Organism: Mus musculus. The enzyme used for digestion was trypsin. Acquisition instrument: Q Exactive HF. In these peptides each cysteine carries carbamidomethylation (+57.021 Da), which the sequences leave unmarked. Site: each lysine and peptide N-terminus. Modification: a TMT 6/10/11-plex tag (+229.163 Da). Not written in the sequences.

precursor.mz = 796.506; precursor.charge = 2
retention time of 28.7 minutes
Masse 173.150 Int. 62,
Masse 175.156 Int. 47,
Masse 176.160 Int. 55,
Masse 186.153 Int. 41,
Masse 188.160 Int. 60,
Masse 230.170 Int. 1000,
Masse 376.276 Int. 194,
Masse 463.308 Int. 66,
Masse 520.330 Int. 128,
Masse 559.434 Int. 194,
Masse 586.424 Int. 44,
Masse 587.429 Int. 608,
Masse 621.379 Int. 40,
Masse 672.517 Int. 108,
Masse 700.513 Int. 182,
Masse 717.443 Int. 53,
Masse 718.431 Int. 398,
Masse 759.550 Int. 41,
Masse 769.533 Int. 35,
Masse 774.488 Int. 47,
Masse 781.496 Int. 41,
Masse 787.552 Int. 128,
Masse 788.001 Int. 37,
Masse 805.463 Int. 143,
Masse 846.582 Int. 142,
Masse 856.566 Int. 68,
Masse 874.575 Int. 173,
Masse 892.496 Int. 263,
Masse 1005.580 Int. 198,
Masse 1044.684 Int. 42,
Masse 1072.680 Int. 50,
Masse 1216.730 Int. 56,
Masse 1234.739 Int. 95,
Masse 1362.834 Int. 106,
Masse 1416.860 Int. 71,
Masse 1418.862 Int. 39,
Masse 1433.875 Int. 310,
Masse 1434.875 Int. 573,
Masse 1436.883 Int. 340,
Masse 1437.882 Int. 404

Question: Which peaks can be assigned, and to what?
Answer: tag ion at 230.170 | y1 at 376.276 | y2 at 463.308 | y3 at 520.330 | a1 at 559.434 | b1 at 587.429 | y4 at 621.379 | a2 at 672.517 | b2 at 700.513 | y5 at 718.431 | a3 at 759.550 | b3-H2O at 769.533 | b3 at 787.552 | y6 at 805.463 | a4 at 846.582 | b4-H2O at 856.566 | b4 at 874.575 | y7 at 892.496 | y8 at 1005.580 | a6 at 1044.684 | b6 at 1072.680 | b8 at 1216.730

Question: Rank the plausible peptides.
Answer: KISSPTGSK (confident)

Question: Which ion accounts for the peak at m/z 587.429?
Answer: mz=587.429; ion=b1; description=the first residue (K), charge 1+

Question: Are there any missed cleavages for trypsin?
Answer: Missed cleavages: 1; C-terminal to K1.

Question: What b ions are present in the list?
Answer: b1, b2, b3, b4, b6 and b8.